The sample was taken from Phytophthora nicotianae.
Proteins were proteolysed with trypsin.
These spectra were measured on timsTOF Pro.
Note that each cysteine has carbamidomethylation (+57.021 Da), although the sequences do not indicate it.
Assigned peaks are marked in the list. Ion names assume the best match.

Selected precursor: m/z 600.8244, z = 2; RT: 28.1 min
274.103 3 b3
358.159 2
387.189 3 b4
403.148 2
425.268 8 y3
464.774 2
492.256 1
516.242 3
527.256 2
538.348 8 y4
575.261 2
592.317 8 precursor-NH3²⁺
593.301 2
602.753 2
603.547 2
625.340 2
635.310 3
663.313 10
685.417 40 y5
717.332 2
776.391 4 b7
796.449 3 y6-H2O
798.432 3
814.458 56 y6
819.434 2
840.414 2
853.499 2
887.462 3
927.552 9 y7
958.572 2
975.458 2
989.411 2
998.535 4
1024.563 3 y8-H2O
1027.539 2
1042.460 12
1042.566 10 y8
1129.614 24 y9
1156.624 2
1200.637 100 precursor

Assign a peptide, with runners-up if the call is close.
ASDIEFLLHR
Probability: 99%
Lower-ranked matches: none

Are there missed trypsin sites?
No missed sites.